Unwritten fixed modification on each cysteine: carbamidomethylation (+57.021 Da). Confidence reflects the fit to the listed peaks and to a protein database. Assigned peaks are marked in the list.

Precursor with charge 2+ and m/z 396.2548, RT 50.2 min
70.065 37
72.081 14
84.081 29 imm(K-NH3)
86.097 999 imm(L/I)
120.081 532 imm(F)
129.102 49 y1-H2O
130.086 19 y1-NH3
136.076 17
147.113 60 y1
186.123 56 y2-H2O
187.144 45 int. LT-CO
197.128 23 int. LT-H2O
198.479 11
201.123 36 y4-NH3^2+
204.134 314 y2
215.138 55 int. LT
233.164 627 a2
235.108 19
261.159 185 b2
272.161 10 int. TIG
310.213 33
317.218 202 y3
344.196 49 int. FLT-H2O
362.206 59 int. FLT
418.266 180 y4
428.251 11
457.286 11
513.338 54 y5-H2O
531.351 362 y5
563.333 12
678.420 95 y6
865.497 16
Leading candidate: LFLTIGK - 99%
Modifications: none | Intensity explained: 96% | Cleavages seen: 6 of 6 | Protein: uracil phosphoribosyltransferase (SMACR_00078, A0A8S8ZHV5) | Location: 221-227 | Neutral mass: 790.495 Da | Residues whose order the peaks leave open: none

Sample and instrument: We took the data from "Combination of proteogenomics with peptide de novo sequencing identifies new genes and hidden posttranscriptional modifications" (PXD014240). Taxon: Sordaria macrospora. The sample: strain: R19027 (wild type); genotype: wild type; genome: PRJNA391581; material: mycelium; time: 7 days; medium: BMM liquid medium; method: trypsin digestion, pH 8. Protease for the digest: trypsin.